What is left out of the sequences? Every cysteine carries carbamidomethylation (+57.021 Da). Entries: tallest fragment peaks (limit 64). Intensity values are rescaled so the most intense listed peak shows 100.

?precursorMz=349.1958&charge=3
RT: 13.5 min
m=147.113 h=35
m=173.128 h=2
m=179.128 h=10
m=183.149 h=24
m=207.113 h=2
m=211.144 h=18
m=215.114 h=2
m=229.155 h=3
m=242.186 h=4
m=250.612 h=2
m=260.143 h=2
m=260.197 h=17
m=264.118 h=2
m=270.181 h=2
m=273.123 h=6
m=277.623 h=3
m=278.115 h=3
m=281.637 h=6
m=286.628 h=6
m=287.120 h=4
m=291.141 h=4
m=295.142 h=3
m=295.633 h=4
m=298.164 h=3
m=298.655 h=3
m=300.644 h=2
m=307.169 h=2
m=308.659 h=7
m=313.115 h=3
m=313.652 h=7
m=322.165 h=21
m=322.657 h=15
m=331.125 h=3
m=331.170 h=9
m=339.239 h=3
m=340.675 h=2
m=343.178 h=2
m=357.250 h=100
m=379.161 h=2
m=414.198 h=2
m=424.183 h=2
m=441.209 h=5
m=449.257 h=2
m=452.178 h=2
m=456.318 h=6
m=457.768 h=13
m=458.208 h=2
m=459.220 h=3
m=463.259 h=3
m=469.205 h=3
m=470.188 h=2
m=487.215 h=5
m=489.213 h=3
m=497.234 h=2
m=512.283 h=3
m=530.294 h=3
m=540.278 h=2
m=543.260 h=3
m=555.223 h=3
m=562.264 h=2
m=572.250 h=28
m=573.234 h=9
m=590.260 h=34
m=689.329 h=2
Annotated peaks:
147.113 → y1+ +K
260.197 → y2+ +L
357.250 → y3+ +P
179.128 → y3++
456.318 → y4+ +V
457.768 → y8++
260.143 → b2+ +MK
489.213 → b4+ +DN
590.260 → b5+ +T
295.633 → b5++
689.329 → b6+ +V
242.186 → y2-H2O+
339.239 → y3-H2O+
270.181 → y5-H2O++
449.257 → y8-NH3++
572.250 → b5-H2O+
573.234 → b5-NH3+
286.628 → b5-H2O++
287.120 → b5-NH3++
562.264 → a5+
183.149 → internal-PL-CO
211.144 → internal-PL
313.115 → internal-DNT-H2O
331.125 → internal-DNT
459.220 → internal-KDNT
Best match: MKDNTVPLK 0.99
Modifications: none | Mass error: +1.7 ppm | Cleavages seen: 7 of 8 | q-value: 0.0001 | From protein: Bifunctional ligase/repressor BirA (birA, P06709) | Location: 1-9 | Species: Escherichia coli | Residues whose order the peaks leave open: D3-N4

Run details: The sample was obtained from Toxoplasma gondii ME49. Proximity-labelling proteomics in Toxoplasma gondii to map protein neighbourhoods of the inner conoid. CF5-TurboID samples were compared with cytosolic TurboID controls, and N- and C-terminal ICAT TurboID fusions were compared with matching controls, with two to three biological replicates each. Sample conditions: extract: streptavidin enrichment of biotinylated proteins, in-gel tryptic digest. The enzyme used for digestion was trypsin.